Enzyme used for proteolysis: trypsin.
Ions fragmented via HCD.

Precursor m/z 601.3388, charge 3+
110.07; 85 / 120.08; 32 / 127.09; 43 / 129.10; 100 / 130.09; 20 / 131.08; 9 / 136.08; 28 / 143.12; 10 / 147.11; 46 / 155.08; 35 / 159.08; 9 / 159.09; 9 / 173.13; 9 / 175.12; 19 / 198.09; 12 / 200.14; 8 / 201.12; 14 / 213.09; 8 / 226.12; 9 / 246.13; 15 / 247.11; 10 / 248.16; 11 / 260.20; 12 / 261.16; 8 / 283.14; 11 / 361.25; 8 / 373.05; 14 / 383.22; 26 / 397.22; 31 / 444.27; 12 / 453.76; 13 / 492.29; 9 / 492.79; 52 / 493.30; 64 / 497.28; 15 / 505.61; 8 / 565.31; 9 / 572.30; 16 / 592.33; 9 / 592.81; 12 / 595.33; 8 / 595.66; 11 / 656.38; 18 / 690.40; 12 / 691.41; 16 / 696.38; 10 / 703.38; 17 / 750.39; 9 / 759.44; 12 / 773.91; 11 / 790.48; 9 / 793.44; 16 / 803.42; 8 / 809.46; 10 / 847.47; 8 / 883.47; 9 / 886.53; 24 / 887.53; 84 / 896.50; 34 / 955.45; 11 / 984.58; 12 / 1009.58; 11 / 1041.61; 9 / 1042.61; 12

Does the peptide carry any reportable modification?
Nope.

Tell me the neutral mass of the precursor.
1800.995 Da, found by subtracting 1.00728 from the m/z and multiplying the difference by 3.

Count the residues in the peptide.
Its length is 16 residues.

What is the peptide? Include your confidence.
* GLRDLTHLSLANNHIK | secure, 99%

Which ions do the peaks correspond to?
129.10 y1-H2O
110.07 immonium H
147.11 y1
896.50 y8
397.22 b7^2+
130.09 y1-NH3
656.38 b6
703.38 b13^2+
793.44 b7
497.28 b9^2+
453.76 b8^2+
260.20 y2
1009.58 y9
595.66 p-NH3^3+
809.46 y7
696.38 y6
143.12 a2
565.31 y10-NH3^2+
595.33 p-H2O^3+

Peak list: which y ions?
y1, y2, y6, y7, y8 and y9.

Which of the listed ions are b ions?
b6, b7, b8, b9 and b13.